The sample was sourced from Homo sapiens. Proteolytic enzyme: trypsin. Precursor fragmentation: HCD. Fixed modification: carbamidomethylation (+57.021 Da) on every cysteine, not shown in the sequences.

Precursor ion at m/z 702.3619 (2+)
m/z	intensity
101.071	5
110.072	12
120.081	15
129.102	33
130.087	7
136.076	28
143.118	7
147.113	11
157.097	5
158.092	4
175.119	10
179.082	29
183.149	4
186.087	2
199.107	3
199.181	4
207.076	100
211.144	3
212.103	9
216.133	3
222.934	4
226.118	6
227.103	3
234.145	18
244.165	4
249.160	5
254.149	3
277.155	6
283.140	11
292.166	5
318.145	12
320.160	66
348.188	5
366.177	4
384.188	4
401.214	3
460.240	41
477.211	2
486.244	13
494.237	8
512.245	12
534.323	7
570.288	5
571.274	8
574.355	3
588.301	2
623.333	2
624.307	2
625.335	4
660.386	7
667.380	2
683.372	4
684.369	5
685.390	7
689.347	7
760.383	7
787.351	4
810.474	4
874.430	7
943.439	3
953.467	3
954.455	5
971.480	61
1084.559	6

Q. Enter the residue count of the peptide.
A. A total of 12 residues.

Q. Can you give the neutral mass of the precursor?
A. 1402.709 Da, the result of (m/z minus 1.00728) times 2.

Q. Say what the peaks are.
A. b1 207.076, b2 320.160, y9 971.480, y4 460.240, y1-H2O 129.102, a1 179.082, Y immonium 136.076, y2 234.145, y9²⁺ 486.244, internal PNATQ 512.245, y1 147.113, internal PNA 283.140, internal PN 212.103, y5-NH3 571.274, y1-NH3 130.087, y8 874.430, y7 760.383, y6 689.347, y10 1084.559, internal QP 226.118, y9-NH3 954.455, Q immonium 101.071, a2 292.166, y5-H2O 570.288, internal NA-CO 158.092, internal PNAT 384.188, internal IP-CO 183.149, y2-H2O 216.133, internal IP 211.144, internal PE-CO 199.107, y9-H2O 953.467, internal PE 227.103, internal NA 186.087, y5 588.301

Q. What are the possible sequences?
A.
1. (carb)-YLIPNATQPESK, 99%

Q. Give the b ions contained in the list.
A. b1 and b2.

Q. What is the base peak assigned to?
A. Ion b1 is the peak at m/z 207.076: the first residue (Y), charge 1+.

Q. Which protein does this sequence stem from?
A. 14-3-3 protein beta/alpha (YWHAB, P31946), residues 106 to 117.

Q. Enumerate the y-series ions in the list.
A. y1, y2, y4, y5, y6, y7, y8, y9 and y10.